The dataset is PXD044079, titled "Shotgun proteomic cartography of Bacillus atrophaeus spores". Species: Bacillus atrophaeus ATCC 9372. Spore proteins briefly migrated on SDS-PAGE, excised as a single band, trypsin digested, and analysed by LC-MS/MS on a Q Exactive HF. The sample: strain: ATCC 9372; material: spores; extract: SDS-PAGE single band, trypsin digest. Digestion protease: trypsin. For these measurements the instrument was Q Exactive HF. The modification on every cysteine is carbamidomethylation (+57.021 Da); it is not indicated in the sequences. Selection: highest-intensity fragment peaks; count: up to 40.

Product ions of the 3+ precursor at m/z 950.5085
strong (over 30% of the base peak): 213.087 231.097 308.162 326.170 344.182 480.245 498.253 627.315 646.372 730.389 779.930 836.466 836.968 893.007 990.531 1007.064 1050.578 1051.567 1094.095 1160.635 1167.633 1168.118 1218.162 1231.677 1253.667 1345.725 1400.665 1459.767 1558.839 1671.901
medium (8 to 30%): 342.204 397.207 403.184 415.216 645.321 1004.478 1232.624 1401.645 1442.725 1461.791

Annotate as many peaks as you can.
y_5: 646.372
y_8: 990.531
y_10: 1160.635
y_11: 1231.677
y_12: 1345.725
y_13: 1459.767
y_13(2+): 730.389
y_14: 1558.839
y_14(2+): 779.930
y_15(2+): 836.466
y_16(2+): 893.007
y_18(2+): 1007.064
y_19(2+): 1050.578
y_20(2+): 1094.095
y_21(2+): 1167.633
y_22(2+): 1218.162
y_23(2+): 1253.667
b_2: 231.097
b_3: 344.182
b_4: 415.216
b_2-H2O: 213.087
b_3-H2O: 326.170
b_4-H2O: 397.207
b_5-H2O: 498.253
b_6-H2O: 645.321
internal IDI: 342.204
internal SSID: 403.184
y_15(2+) iso1: 836.968

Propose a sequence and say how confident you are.
* ETIATFSSIDILVNNAGITKDNLLMR - confident, 99%

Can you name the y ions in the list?
y5, y8, y10, y11, y12, y13, y14, y15, y16, y18, y19, y20, y21, y22 and y23.

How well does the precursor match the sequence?
A theoretical m/z of 950.5074 puts the error at +1.1 ppm.